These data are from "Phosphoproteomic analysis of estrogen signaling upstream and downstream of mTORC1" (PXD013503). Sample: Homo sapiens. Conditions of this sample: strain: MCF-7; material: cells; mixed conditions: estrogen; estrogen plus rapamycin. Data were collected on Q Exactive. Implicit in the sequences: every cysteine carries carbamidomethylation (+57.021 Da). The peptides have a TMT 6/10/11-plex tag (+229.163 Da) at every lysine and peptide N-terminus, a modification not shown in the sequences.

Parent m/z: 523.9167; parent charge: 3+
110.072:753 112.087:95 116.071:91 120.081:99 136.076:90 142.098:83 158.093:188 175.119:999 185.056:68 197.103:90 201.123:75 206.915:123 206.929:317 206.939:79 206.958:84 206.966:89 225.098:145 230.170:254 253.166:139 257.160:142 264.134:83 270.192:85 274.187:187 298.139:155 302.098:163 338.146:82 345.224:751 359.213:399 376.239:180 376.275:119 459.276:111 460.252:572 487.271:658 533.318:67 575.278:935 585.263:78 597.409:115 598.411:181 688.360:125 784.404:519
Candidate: EQIS[Phospho]DIDDAVR (confidence 99%)
Modified residues: phosphorylation on S4 | Chemical formula: C59[13C]4H106N16[15N]O27P | Calculated mass: 1568.7286 Da | Bonds covered: 8 of 10 | Protein match: Activated RNA polymerase II transcriptional coactivator p15 (SUB1, P53999) | Precursor neutral mass: 1568.728 Da | Order taken from the database: I3-D5
Peak labels:
110.072 753 none
112.087 95 Imm-R-17
116.071 91 none
120.081 99 none
136.076 90 none
142.098 83 none
158.093 188 y1-17
175.119 999 y1
185.056 68 none
197.103 90 none
201.123 75 none
206.915 123 none
206.929 317 none
206.939 79 none
206.958 84 none
206.966 89 none
225.098 145 none
230.170 254 cleaved tag
253.166 139 none
257.160 142 y2-17
264.134 83 none
270.192 85 none
274.187 187 y2
298.139 155 none
302.098 163 internal-DDA
338.146 82 none
345.224 751 y3
359.213 399 b1
376.239 180 none
376.275 119 none
459.276 111 a2
460.252 572 y4
487.271 658 b2
533.318 67 none
575.278 935 y5
585.263 78 none
597.409 115 none
598.411 181 none
688.360 125 y6
784.404 519 b5-98